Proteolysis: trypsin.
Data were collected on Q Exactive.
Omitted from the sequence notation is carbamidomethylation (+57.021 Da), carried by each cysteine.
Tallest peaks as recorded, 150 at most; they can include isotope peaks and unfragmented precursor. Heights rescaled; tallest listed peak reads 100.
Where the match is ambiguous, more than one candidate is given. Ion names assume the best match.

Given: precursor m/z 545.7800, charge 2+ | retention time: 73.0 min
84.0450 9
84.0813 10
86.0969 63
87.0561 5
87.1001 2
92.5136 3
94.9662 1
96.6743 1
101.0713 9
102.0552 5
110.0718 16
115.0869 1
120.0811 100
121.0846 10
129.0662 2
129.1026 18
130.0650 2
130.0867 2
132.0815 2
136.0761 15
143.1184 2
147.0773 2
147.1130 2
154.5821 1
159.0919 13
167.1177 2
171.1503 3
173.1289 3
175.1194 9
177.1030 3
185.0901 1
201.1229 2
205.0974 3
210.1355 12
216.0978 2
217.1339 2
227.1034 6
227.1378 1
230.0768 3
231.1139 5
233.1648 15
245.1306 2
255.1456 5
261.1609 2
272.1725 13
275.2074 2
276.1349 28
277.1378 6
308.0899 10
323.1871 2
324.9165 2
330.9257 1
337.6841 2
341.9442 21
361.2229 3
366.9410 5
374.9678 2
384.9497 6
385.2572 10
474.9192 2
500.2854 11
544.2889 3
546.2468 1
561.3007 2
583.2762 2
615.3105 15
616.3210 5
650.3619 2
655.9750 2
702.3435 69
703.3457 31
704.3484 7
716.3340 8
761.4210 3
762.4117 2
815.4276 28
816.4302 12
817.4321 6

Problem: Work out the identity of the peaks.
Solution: {"175.12": "y_1", "272.17": "y_2", "385.26": "y_3", "500.29": "y_4", "615.31": "y_5", "702.34": "y_6", "815.43": "y_7", "129.07": "b_2", "276.13": "b_3", "255.15": "y_2-NH3", "101.07": "a_2", "173.13": "internal-LS-CO", "177.10": "internal-GF-CO", "201.12": "internal-LS", "205.10": "internal-GF", "233.16": "internal-FL-CO", "261.16": "internal-FL", "86.10": "imm(L/I)", "120.08": "imm(F)", "87.10": "imm(L/I) M+1", "121.08": "imm(F) M+1", "277.14": "b_3 M+1", "703.35": "y_6 M+1", "704.35": "y_6 M+2", "816.43": "y_7 M+1", "817.43": "y_7 M+2"}

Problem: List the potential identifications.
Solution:
- AGFLSDDIPR (0.99)

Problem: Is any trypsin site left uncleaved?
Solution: None.

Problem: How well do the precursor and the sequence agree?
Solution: Theoretical m/z 545.7800; mass error 0.0 ppm.